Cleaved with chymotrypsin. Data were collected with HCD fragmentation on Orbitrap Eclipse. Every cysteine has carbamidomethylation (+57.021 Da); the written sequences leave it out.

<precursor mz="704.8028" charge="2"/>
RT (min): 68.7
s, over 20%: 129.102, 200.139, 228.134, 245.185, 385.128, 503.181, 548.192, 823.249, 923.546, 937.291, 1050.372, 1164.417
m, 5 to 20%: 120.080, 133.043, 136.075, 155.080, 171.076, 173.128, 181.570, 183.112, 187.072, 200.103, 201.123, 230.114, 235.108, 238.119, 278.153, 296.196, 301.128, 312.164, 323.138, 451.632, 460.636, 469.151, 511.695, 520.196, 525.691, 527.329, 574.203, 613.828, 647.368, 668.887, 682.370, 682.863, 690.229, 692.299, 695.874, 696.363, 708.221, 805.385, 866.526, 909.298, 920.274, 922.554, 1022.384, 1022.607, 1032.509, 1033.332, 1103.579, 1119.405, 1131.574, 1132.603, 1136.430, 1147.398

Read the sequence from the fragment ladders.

Converting the precursor at m/z 704.8028 (2+) to neutral mass gives 1407.591 Da.

b ladder from the N-terminus, baseline proton = 1.007:
b ion 385.128: +384.121 = a gap (residues unknown)
b ion 548.192: +163.064 = Y
b ion 708.221: +160.029 = C(+57.02)
b ion 823.249: +115.028 = D
b ion 937.291: +114.042 = N
b ion 1050.372: +113.081 = L/I
b ion 1164.417: +114.045 = N
Going from the last b ion to the whole peptide (MH+ minus water): 226.17 = a mass that would fit L/I + L/I

Result: <384.121>YCDNLN<226.17>, incomplete where a mass is shown. L is written for L/I.

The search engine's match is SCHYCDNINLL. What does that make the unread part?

384.121 Da is SC(+57.02)H, whose residues add up to 384.122.
226.17 Da is LL, whose residues add up to 226.168.
Total: 1407.591 Da calculated, 1407.591 Da from the precursor.

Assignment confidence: firm, 99%
What each peak is: 133.043 [Imm-C(cam)], 136.075 [Imm-Y], 200.139 [int(NI-CO)], 228.134 [int(NI)], 245.185 [y2], 301.128 [int(HY)], 385.128 [b3], 460.636 [b7-NH3²⁺], 469.151 [b7²⁺], 520.196 [a4], 525.691 [b8²⁺], 548.192 [b4], 574.203 [b9-NH3²⁺], 708.221 [b5], 823.249 [b6], 909.298 [a7], 937.291 [b7], 1022.384 [a8], 1050.372 [b8], 1136.430 [a9], 1147.398 [b9-NH3], 1164.417 [b9]